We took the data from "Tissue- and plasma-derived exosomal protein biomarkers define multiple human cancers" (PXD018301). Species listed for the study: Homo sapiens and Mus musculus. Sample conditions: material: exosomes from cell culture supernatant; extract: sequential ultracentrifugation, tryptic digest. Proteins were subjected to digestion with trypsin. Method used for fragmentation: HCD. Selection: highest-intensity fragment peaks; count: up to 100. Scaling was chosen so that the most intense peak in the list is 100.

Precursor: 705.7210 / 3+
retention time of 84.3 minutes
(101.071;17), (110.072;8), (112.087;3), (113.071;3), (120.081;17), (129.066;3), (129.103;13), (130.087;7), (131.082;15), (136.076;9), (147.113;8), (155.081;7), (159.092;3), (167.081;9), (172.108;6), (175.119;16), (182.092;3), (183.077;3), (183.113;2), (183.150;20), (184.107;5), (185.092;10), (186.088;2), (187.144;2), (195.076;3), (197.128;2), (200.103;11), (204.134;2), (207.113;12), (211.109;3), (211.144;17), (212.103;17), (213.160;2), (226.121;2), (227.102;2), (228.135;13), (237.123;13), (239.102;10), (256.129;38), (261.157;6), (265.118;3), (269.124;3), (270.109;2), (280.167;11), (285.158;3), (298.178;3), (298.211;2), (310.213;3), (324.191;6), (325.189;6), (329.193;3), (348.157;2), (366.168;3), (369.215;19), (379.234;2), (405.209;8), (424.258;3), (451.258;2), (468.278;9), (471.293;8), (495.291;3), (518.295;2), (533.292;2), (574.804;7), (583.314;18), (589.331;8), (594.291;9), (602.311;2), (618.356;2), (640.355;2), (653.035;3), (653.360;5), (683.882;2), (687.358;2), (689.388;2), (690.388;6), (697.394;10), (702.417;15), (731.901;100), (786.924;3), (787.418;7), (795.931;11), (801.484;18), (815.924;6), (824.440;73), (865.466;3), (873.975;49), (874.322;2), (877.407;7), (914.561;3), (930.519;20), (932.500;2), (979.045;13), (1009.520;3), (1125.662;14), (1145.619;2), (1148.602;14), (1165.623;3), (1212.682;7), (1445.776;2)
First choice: [Carbamidomethyl]-TPIVGQPSIPGGPVRLC[Carbamidomethyl]PGR, 0.75
Precursor neutral mass: 2114.141 Da
Fragment matches:
- 175.119: y1
- 329.193: y3
- 602.311: y5
- 1165.623: y11
- 583.314: y11²⁺
- 731.901: y14²⁺
- 795.931: y15²⁺
- 824.440: y16²⁺
- 873.975: y17²⁺
- 930.519: y18²⁺
- 979.045: y19²⁺
- 653.035: y19³⁺
- 256.129: b2
- 369.215: b3
- 468.278: b4
- 653.360: b6
- 1148.602: y11-NH3
- 574.804: y11-NH3²⁺
- 1445.776: y14-NH3
- 786.924: y15-H2O²⁺
- 787.418: y15-NH3²⁺
- 815.924: y16-NH3²⁺
- 865.466: y17-NH3²⁺
- 131.082: a1
- 228.135: a2
- 155.081: internal PG
- 167.081: internal PS-H2O
- 183.150: internal PI-CO
- 185.092: internal PS
- 186.088: internal GQ
- 197.128: internal PV
- 211.144: internal PI
- 212.103: internal PGG
- 213.160: internal IV
- 226.121: internal QP
- 280.167: internal PSI-H2O
- 285.158: internal VGQ
- 298.178: internal PSI
- 310.213: internal PIV
- 325.189: internal IPGG
- 495.291: internal PIVGQ
- 101.071: immonium Q
- 112.087: immonium R-NH3